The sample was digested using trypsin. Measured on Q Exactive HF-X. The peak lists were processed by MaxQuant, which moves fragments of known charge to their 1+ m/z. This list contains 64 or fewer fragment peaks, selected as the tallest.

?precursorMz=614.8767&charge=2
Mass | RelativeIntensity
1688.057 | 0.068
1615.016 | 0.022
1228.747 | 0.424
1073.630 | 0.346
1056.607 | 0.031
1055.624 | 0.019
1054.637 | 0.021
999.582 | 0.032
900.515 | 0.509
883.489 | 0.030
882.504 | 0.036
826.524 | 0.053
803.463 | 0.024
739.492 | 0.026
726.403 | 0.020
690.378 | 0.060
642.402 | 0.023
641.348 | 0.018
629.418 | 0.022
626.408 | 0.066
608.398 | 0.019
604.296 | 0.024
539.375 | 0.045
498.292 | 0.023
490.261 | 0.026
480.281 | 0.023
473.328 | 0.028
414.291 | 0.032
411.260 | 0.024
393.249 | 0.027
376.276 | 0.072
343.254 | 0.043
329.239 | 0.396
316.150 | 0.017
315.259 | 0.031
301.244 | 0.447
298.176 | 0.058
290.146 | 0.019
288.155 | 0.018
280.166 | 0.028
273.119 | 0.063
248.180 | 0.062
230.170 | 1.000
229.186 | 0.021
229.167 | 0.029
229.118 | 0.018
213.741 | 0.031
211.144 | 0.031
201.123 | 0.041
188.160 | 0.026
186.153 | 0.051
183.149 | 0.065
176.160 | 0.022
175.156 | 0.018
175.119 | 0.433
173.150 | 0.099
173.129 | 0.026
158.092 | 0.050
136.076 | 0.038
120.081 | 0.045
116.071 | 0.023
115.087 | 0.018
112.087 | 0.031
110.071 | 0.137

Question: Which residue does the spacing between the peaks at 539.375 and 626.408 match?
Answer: The residue matching the gap of 87.033 is serine (S), residue mass 87.032.

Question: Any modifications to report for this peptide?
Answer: Yes. On the peptide: a TMT 6/10/11-plex tag on the N-terminus.

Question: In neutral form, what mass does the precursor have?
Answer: The calculation (m/z − 1.00728) × 2 returns 1227.739 Da.

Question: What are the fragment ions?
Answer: 175.119 (y1), 290.146 (y2), 490.261 (y4), 690.378 (y6), 803.463 (y7), 900.515 (y8), 329.239 (b1), 539.375 (b3), 626.408 (b4), 739.492 (b5), 826.524 (b6), 1054.637 (b8), 158.092 (y1-NH3), 273.119 (y2-NH3), 882.504 (y8-H2O), 883.489 (y8-NH3), 608.398 (b4-H2O), 301.244 (a1), 1228.747 (p), 173.129 (internal-IS-CO), 183.149 (internal-PI-CO), 201.123 (internal-IS), 211.144 (internal-PI), 229.118 (internal-ID), 280.166 (internal-PIS-H2O), 288.155 (internal-SLS), 298.176 (internal-PIS), 316.150 (internal-SID), 411.260 (internal-PISL), 498.292 (internal-PISLS), 112.087 (imm. R-NH3), 230.170 (tag ion)

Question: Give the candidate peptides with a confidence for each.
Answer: {"[+229.1629]-VPISLSIDR": "confident"}

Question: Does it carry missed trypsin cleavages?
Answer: There are none.

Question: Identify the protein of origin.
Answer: BPI fold-containing family B member 1 (BPIFB1, Q8TDL5), residues 221 to 229.

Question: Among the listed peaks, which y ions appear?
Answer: y1, y2, y4, y6, y7 and y8.